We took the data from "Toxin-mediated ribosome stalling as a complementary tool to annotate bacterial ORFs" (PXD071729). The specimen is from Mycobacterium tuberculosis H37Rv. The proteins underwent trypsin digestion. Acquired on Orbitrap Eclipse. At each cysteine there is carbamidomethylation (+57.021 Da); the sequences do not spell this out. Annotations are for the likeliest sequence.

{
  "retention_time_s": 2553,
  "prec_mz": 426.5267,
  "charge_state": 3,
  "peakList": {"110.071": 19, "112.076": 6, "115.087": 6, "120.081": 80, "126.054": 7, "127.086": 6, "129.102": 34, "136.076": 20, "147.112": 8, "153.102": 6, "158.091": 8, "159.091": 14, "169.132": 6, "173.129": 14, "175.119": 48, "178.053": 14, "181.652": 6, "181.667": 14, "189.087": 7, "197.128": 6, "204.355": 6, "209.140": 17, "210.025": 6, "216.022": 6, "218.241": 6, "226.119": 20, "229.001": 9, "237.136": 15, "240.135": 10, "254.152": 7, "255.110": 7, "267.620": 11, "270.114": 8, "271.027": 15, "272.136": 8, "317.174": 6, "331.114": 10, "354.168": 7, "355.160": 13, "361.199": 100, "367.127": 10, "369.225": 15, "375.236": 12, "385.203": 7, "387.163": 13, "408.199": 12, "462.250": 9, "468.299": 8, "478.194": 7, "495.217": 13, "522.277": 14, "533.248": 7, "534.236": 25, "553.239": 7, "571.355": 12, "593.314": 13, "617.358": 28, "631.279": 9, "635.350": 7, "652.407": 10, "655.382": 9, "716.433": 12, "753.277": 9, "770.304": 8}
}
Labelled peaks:
y1 +R	175.119
y2 +W	361.199
y4 +GD	533.248
b4	534.236
b4(2+)	267.620
b5 +P	631.279
y1-NH3	158.091
int. DRD	387.163
immonium F	120.081
immonium W	159.091
First choice: FDRDPNGDWR
Match confidence: 99%
Competing matches: none
Chemical formula: C55H76N18O18
Theoretical neutral mass: 1276.5585 Da
Mass error: -0.2 ppm
Intensity explained: 35%
Bonds covered: 5 of 9
From protein: Glutamate synthase [NADPH] large chain (gltB, P96218)
Residues: 928-937